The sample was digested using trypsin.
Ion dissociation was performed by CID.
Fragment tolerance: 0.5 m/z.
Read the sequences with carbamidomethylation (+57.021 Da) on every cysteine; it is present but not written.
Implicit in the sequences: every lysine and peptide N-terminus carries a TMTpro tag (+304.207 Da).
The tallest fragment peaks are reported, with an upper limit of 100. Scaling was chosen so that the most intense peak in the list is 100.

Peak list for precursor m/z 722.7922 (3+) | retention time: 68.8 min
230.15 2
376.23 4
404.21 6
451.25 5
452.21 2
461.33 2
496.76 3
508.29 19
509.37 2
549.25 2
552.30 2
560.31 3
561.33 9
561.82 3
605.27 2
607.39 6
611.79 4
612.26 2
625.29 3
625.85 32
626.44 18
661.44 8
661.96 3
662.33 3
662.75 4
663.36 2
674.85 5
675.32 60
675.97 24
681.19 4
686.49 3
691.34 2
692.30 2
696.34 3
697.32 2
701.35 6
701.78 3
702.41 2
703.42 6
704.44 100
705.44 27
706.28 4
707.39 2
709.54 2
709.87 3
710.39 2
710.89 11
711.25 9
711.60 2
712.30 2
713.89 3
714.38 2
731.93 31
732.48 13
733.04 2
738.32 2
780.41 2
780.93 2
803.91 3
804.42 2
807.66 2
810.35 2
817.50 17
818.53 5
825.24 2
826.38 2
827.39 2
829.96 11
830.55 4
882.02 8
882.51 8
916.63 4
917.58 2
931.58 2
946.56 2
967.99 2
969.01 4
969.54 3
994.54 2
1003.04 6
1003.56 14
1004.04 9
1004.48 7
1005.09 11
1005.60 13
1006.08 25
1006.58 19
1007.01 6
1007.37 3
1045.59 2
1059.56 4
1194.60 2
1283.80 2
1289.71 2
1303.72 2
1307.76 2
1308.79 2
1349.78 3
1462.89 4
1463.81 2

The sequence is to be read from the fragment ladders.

Neutral mass 2165.355 Da (precursor m/z 722.7922, 3+).

Start at 19.018 (water plus a proton) and follow the y series from the C-terminus:
y1 451.25: +432.23 = K(+304.21)
y2 508.29: +57.04 = G
y3 607.39: +99.10 = V
y4 704.44: +97.05 = P
y5 817.50: +113.06 = L/I
y6 916.63: +99.13 = V
y7 1045.59: +128.96 = E
Last y ion to MH+: 1120.77 = an unread stretch

From the N-terminus, the b series, with one proton (1.007) as its origin:
b1 404.21: +403.20 = V with the terminal +304.21
b ion 560.31: +156.10 = perhaps R, or G + V (order unknown)
b ion 1349.78: +789.47 = an unread stretch
b ion 1462.89: +113.11 = L/I

Between the cleavages of b 560.31 and y 1045.59, by the precursor mass: 561.47 = perhaps E + K(+304.21) (order unknown)

Together the steps give V(156.10 Da)(561.47 Da)EVLPVGK, with each open stretch written as its mass. I and L are not distinguished.

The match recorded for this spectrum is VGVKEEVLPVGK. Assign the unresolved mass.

- GV: calculated 156.090, observed 156.10
- K[TMTpro]E: calculated 561.345, observed 561.47
Calculated mass 2165.361 Da; observed 2165.355 Da.

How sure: almost certain, 99%
Marked peaks:
a1 376.23
b1 404.21
y1 451.25
y1 isotope 452.21
y2 508.29
y2 isotope 509.37
b3 560.31
b5++ 561.33
y3 607.39
b6++ 625.85
b7++ 675.32
y4-H2O 686.49
y4 704.44
y4 isotope 705.44
b8++ 731.93
b9++ 780.41
y9++ 803.91
y5 817.50
y5 isotope 818.53
b10++ 829.96
y11++ 882.51
y6 916.63
y6 isotope 917.58
y7 1045.59
b7 1349.78
b8 1462.89
b8 isotope 1463.81